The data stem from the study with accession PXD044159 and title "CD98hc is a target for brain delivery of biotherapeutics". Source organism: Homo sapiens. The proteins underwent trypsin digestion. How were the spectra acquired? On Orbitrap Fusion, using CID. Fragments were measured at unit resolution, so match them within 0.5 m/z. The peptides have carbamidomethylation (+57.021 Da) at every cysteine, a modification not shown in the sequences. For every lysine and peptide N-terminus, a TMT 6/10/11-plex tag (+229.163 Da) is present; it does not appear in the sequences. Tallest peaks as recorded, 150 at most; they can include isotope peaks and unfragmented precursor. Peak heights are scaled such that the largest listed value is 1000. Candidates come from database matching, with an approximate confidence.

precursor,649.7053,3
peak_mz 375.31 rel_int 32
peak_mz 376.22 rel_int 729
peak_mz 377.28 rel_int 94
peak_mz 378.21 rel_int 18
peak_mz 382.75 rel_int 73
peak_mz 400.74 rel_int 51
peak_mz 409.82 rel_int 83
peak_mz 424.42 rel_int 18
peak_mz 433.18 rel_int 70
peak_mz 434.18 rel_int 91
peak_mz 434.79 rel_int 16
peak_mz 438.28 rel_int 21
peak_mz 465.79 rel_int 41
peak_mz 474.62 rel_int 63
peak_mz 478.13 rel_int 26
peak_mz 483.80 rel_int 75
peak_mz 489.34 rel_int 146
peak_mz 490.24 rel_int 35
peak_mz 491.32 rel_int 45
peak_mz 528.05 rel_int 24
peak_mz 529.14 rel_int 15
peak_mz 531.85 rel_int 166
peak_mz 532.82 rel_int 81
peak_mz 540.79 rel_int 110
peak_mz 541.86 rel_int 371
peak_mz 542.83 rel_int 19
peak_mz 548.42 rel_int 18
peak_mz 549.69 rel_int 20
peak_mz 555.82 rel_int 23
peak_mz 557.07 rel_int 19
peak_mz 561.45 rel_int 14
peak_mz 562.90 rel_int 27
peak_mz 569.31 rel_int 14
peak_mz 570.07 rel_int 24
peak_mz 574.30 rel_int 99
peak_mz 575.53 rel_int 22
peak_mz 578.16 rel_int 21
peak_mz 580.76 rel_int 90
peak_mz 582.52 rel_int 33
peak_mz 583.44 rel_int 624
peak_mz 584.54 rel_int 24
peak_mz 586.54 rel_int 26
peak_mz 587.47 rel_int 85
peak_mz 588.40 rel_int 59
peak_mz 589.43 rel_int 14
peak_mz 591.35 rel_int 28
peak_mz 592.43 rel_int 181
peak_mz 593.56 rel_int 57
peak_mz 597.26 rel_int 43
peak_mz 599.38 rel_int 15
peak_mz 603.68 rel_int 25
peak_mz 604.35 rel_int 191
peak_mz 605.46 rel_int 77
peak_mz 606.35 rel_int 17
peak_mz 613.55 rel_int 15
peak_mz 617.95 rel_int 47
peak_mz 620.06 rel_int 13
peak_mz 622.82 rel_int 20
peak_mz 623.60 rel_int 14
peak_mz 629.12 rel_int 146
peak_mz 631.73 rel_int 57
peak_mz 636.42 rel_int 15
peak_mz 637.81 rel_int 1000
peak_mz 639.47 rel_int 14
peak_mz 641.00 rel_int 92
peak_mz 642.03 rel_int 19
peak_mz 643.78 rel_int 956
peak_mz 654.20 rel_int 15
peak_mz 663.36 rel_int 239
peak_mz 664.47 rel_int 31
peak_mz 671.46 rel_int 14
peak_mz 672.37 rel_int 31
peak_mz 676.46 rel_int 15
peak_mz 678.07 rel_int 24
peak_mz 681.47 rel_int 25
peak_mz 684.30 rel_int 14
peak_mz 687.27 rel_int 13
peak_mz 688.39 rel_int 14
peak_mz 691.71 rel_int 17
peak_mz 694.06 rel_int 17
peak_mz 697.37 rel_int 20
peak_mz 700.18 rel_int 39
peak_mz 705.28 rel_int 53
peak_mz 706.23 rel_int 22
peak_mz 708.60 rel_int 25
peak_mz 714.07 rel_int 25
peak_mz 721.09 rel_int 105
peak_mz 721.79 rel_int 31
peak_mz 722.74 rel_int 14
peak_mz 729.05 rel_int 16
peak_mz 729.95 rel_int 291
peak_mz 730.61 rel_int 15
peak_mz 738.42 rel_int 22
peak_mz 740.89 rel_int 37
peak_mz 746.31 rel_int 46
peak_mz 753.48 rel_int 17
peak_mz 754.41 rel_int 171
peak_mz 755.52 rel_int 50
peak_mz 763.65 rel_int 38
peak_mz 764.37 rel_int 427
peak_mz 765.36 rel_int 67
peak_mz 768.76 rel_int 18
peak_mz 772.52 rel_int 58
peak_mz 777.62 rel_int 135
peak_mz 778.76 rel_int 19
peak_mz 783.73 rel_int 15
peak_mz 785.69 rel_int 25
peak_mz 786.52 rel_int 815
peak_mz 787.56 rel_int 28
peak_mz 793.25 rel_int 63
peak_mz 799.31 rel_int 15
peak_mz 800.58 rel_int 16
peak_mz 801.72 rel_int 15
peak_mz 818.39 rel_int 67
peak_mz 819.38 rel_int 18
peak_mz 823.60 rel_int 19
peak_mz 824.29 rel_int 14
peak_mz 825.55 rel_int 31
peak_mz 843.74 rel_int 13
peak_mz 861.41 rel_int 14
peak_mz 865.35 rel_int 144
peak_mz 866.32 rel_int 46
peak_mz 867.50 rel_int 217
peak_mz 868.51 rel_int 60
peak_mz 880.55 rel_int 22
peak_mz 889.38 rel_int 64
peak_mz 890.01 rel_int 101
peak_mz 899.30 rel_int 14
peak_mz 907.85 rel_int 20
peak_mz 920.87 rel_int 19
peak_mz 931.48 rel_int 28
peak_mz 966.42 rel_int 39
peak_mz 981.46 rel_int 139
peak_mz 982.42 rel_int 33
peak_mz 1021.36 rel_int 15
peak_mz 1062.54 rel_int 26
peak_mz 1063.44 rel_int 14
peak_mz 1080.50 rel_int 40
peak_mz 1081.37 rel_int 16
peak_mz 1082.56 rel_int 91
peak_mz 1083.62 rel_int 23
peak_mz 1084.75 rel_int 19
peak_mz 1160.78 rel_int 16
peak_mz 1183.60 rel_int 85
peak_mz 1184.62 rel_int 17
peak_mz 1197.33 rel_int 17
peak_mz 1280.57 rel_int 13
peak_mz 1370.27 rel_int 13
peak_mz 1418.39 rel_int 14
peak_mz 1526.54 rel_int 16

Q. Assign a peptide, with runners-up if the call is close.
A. EFVTQFTTQFLK [0.95]

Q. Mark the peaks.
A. 376.22 (y1) | 377.28 (y1 isotope) | 483.80 (y6²⁺) | 489.34 (y2) | 490.24 (y2 isotope) | 491.32 (b6²⁺) | 541.86 (b7²⁺) | 583.44 (b8-H2O²⁺) | 592.43 (b8²⁺) | 643.78 (prec-H2O³⁺) | 663.36 (y9-NH3²⁺ or y9-H2O²⁺) | 721.09 (b10-H2O²⁺ or y10²⁺) | 729.95 (b10²⁺) | 764.37 (y4) | 765.36 (y4 isotope) | 777.62 (b11-H2O²⁺) | 786.52 (b11²⁺) | 865.35 (y5) | 866.32 (y5 isotope) | 981.46 (b6) | 982.42 (b6 isotope) | 1082.56 (b7) | 1083.62 (b7 isotope) | 1183.60 (b8) | 1184.62 (b8 isotope)

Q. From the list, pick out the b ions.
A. b6, b7, b8, b10 and b11.

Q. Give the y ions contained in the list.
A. y1, y2, y4, y5 and y6.

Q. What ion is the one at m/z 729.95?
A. mz=729.95; ion=b10²⁺; description=the first 10 residues (EFVTQFTTQF), charge 2+

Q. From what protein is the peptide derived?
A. PRAME family member 20 (PRAMEF20, Q5VT98), residues 254 to 265.